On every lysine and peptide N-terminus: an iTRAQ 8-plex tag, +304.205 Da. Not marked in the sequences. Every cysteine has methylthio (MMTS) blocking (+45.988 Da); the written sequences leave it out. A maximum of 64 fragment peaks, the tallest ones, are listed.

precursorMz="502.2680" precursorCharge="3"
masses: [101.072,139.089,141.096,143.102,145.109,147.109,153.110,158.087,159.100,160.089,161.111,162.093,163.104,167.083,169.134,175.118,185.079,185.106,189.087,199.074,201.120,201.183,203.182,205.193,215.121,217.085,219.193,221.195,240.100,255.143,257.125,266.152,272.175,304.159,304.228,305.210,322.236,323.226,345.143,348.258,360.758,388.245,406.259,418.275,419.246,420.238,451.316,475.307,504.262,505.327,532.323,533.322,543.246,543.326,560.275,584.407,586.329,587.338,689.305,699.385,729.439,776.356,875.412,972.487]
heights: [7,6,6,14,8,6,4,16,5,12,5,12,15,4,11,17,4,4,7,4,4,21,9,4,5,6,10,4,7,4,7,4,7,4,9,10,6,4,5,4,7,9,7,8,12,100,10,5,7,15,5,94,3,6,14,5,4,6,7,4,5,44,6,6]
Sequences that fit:
#1 DLPVSEQQER | 0.99
PTMs: only the fixed ones | Chemical formula: C56[13C]7H105N18[15N]O23 | Precursor error: -0.9 ppm | Share of listed intensity explained: 48% | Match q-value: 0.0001 | From protein: 26S proteasome non-ATPase regulatory subunit 13 (PSMD13, Q9UNM6) | Species: Homo sapiens | Precursor neutral mass: 1503.782 Da | Stretches of unproven order: S5-E6
Fragment annotation: 101.07: imm Q; 175.12: y1; 257.13: internal-QQ; 304.16: y2; 305.21: whole tag; 420.24: b1; 505.33: a2; 533.32: b2; 543.25: y4-NH3; 560.28: y4; 729.44: b4; 776.36: y6; 875.41: y7; 972.49: y8

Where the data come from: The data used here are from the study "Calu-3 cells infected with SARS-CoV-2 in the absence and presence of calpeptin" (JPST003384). Sampled organism(s): Homo sapiens. Sample conditions: strain: Calu-3; material: cells. Protease: trypsin. These spectra were measured on TripleTOF 5600.